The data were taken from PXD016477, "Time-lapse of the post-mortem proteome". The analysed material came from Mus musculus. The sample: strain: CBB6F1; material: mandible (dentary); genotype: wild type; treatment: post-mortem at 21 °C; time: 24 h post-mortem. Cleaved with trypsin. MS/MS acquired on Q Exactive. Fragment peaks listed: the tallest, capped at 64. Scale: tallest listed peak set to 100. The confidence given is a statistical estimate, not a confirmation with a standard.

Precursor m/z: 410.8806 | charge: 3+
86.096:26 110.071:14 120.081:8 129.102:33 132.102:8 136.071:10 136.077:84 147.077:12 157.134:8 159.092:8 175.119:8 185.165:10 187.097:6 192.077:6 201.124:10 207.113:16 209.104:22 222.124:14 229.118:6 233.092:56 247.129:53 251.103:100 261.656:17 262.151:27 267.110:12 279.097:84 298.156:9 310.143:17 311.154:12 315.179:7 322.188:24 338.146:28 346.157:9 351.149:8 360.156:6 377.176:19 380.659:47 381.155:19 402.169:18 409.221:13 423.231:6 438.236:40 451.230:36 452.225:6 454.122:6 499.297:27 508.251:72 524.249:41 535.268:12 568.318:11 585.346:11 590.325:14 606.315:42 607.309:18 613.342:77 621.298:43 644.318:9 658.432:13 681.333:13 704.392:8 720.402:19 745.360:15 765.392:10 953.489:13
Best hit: LAHEVGWKYQ, 0.90
PTMs: none
Formula: C58H83N15O15
Monoisotopic mass: 1229.6193 Da
Error: +0.5 ppm
Matched intensity: 23%
Cleavages seen: 7 of 9
Neutral mass: 1229.620 Da
Specificity: one end was not made by the enzyme
Stretches of unproven order: L1-H3
Fragment annotation:
ion	m/z
immonium L/I	86.10
immonium H	110.07
immonium Y	136.08
y1+	147.08
a2+	157.13
immonium W	159.09
y2+	310.14
b3+	322.19
int. AHE	338.15
y3+	438.24
b4+	451.23
int. GWKY	535.27
b6+	607.31
y5+	681.33